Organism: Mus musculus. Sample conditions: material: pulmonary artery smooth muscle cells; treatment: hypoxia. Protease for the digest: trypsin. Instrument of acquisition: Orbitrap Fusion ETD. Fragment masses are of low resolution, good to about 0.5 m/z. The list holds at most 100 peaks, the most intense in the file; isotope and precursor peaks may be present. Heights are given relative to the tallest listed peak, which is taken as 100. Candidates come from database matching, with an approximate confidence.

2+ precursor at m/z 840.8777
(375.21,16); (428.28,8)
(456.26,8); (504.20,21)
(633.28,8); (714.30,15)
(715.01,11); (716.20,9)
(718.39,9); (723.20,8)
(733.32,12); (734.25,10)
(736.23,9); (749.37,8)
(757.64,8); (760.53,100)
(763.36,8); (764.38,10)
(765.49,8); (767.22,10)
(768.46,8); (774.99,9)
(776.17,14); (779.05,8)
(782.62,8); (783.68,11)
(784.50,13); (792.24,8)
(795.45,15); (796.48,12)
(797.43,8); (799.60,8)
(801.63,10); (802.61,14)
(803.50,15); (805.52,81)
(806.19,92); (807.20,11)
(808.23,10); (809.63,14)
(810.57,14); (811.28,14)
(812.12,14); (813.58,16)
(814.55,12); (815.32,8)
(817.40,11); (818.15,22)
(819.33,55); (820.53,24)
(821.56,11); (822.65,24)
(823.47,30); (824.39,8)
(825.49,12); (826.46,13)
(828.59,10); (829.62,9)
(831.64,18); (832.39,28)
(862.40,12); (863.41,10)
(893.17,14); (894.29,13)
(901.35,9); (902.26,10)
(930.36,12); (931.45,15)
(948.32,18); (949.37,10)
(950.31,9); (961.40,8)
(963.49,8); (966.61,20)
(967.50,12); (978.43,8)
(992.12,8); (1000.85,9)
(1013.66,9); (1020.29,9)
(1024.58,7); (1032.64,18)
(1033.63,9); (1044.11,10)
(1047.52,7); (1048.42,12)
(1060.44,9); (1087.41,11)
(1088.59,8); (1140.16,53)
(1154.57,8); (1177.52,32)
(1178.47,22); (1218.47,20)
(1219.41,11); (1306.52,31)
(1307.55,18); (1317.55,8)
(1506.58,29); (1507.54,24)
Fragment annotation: 375.21 [y3], 504.20 [y4], 633.28 [y5], 819.33 [y6], 948.32 [y7], 733.32 [b6], 862.40 [b7], 1048.42 [b8], 1177.52 [b9], 1306.52 [b10], 1506.58 [b12], 930.36 [y7-H2O], 1087.41 [y8-NH3], 1218.47 [y9-NH3], 1317.55 [y10-NH3], 949.37 [y7 M+1], 1088.59 [y8-NH3 M+1], 1178.47 [b9 M+1], 1219.41 [y9-NH3 M+1], 1307.55 [b10 M+1], 1507.54 [b12 M+1]
Matches: {"MSQVMREWEEAER": 0.99}
PTMs: none; Chemical formula: C69H109N21O24S2; Monoisotopic mass: 1679.7396 Da; Protein match: Amyloid-beta precursor protein (App, P12023); Position in protein: 406-418; Taxon: Mus musculus; Neutral mass: 1679.741 Da; Order not fixed by the main ion series: M1-R6, A11-E12